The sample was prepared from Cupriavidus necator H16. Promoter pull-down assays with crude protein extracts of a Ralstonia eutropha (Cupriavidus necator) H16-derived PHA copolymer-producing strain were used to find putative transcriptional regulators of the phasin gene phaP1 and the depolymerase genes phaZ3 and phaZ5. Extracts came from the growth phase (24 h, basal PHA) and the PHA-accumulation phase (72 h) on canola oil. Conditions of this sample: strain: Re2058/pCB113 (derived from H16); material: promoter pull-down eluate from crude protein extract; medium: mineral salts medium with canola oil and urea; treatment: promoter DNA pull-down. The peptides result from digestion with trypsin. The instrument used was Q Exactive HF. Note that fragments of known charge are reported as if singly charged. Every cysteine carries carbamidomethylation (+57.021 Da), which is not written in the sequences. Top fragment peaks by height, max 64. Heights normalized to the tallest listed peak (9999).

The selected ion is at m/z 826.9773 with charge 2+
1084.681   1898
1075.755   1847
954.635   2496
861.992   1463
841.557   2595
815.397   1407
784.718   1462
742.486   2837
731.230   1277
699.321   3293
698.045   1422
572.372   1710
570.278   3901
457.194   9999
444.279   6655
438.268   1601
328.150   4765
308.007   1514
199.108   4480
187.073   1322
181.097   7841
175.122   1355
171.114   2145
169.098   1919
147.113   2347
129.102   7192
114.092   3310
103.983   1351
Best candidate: [Acetyl]-VGEEIEIVGIKPTVK
Conf.: very likely, 90%
Other possibilities: -
PTMs: acetylation on the N-terminus | Molecular formula: C75H129N17O24 | Calculated monoisotopic mass: 1651.9396 Da | Intensity explained: 78% | Bond coverage: 10 of 14 | Protein: Elongation factor Tu (tuf1, Q0K5Z9) | Location: 241-255 | Taxon: Cupriavidus necator | Measured neutral mass: 1651.940 Da | Order not shown by the fragments: V1-G2, G9-I10, P12-V14
Interpreted peaks: 114.092: a_1 | 129.102: y_1-H2O | 147.113: y_1 | 171.114: a_2 | 181.097: b_2-H2O | 187.073: int GE | 199.108: b_2 | 328.150: b_3 | 444.279: y_4 | 457.194: b_4 | 570.278: b_5 | 572.372: y_5 | 699.321: b_6 | 742.486: y_7 | 841.557: y_8 | 954.635: y_9